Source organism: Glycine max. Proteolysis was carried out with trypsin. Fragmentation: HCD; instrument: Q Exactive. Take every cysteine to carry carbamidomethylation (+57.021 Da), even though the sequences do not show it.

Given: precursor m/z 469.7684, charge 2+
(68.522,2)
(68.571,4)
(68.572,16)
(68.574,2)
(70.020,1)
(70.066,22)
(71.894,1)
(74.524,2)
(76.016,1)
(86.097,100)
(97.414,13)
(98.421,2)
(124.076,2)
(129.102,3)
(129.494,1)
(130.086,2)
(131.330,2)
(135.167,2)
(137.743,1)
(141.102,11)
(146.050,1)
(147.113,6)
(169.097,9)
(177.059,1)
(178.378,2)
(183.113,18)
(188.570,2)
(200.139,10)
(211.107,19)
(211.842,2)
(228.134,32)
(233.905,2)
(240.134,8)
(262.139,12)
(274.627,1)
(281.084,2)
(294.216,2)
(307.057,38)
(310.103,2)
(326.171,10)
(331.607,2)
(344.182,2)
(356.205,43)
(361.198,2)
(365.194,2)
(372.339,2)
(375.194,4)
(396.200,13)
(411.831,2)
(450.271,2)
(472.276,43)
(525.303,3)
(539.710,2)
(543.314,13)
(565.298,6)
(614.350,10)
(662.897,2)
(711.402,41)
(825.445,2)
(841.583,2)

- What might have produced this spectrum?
  INPAAPLDK
Conf.: confident

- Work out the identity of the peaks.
  147.113 (y1), 262.139 (y2), 472.276 (y4), 543.314 (y5), 614.350 (y6), 711.402 (y7), 356.205 (y7(2+)), 825.445 (y8), 228.134 (b2), 129.102 (y1-18), 130.086 (y1-17), 525.303 (y5-18), 211.107 (b2-17), 200.139 (a2), 141.102 (int. PA-28), 169.097 (int. PA), 240.134 (int. PAA), 326.171 (int. PLD), 450.271 (int. PAAPL), 565.298 (int. PAAPLD), 70.066 (imm P), 86.097 (imm L/I)